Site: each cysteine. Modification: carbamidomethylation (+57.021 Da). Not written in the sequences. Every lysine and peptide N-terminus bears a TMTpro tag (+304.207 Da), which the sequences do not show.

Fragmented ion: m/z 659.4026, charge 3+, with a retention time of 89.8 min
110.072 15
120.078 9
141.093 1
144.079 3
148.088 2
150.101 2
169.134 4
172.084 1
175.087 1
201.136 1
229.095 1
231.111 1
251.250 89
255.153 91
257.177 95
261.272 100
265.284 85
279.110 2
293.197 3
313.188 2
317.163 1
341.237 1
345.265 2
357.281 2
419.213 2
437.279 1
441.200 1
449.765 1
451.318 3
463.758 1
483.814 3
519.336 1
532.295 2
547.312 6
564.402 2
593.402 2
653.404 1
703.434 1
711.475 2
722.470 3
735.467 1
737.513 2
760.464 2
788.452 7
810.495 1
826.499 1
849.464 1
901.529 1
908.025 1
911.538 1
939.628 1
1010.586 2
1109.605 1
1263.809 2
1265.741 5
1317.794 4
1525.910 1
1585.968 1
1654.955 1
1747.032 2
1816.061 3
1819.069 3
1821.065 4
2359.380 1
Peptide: KQTPSDFLK [0.90]
Modified residues: only the fixed ones | Error: -3.2 ppm | Intensity explained: 6% | Neutral mass: 1975.186 Da | Order not shown by the fragments: Q2-T3, P4-S5
Peak identities:
  451.318 y(1)
  564.402 y(2)
  711.475 y(3)
  826.499 y(4)
  1010.586 y(6)
  737.513 b(1)
  483.814 b(3)(2+)
  1265.741 b(6)
  1525.910 b(8)
  547.312 y(7)-H2O(2+)
  653.404 precursor-H2O(3+)
  120.078 imm. F

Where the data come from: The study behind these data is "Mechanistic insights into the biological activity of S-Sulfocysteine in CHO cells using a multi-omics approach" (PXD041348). The sample material stems from Cricetulus griseus. Conditions of this sample: run type: fraction series; strain: CHO-K1 GS; material: cells; extract: tryptic peptides, high pH reversed-phase fraction; fraction: fraction 4. Proteins were digested with trypsin. Source instrument: timsTOF Pro.